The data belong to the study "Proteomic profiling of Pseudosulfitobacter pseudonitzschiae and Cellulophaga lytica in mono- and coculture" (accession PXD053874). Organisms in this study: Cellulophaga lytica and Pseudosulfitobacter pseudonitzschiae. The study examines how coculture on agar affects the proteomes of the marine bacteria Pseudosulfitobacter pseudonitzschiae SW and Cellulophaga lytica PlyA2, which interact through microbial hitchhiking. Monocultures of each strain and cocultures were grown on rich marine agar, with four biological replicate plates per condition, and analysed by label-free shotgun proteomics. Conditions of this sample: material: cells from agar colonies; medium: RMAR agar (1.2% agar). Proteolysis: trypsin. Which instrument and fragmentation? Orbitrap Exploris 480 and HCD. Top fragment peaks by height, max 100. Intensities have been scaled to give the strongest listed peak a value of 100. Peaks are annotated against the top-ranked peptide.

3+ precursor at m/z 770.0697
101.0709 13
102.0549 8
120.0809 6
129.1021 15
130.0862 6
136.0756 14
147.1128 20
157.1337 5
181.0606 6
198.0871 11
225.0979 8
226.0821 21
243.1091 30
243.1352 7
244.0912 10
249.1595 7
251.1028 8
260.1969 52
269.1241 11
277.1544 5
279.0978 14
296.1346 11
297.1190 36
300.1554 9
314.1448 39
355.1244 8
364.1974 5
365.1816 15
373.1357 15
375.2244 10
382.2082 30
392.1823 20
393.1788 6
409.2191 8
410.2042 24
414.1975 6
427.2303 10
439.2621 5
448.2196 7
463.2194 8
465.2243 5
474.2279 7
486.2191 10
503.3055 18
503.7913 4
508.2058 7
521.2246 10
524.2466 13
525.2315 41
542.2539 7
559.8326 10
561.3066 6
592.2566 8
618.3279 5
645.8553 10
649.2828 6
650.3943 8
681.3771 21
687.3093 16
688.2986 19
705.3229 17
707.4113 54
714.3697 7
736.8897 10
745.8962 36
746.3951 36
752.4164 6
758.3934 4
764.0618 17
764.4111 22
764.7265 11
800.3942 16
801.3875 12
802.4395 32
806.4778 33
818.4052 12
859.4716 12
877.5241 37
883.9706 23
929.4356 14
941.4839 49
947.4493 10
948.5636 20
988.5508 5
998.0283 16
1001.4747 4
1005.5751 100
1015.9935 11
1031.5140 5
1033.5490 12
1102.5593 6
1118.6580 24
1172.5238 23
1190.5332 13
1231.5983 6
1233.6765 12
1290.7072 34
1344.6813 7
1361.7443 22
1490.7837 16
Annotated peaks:
  101.0709 a1
  102.0549 imm E
  120.0809 imm F
  129.1021 y1-H2O
  130.0862 y1-NH3
  136.0756 imm Y
  147.1128 y1
  225.0979 b2-H2O
  226.0821 b2-NH3
  243.1091 b2
  243.1352 internal IE
  244.0912 internal AGD
  249.1595 internal YI-CO
  251.1028 internal DY-CO
  260.1969 y2
  277.1544 internal YI
  279.0978 internal DY
  296.1346 b3-H2O
  297.1190 b3-NH3
  300.1554 internal AID
  314.1448 b3
  373.1357 internal EAGD
  375.2244 y3
  392.1823 internal IDY
  409.2191 b4-H2O
  410.2042 b4-NH3
  414.1975 internal NAID
  427.2303 b4
  439.2621 y8++
  448.2196 internal GFKD
  463.2194 internal AIDY
  521.2246 internal DYIE
  524.2466 b5-H2O
  525.2315 b5-NH3
  542.2539 b5
  559.8326 y11++
  645.8553 y13++
  650.3943 y5
  681.3771 y14++
  687.3093 b6-H2O
  688.2986 b6-NH3
  705.3229 b6
  707.4113 y6
  736.8897 y15-H2O++
  745.8962 y15++
  746.3951 y15++ M+1
  764.0618 prec-H2O+++
  800.3942 b7-H2O
  802.4395 y16++
  806.4778 y7
  818.4052 b7
  883.9706 y17++
  929.4356 b8-H2O
  941.4839 y18++
  947.4493 b8
  988.5508 y10-NH3
  998.0283 y19++
  1005.5751 y10
  1015.9935 b20-H2O++
  1033.5490 y20++
  1118.6580 y11
  1172.5238 b11-H2O
  1190.5332 b11
  1233.6765 y12
  1290.7072 y13
  1361.7443 y14
  1490.7837 y15
Best match: QNAIDYIEAGDIGAAVGFKDIK
How sure: 99%
Modified residues: none | Chemical formula: C103H162N26O34 | Theoretical neutral mass: 2307.1747 Da | Precursor mass error: +5.5 ppm | Share of listed intensity explained: 79% | Backbone bonds with an ion: 18 of 21 | Protein's organism: Cellulophaga lytica | Stretches of unproven order: Q1-N2, G13-A14, F18-K19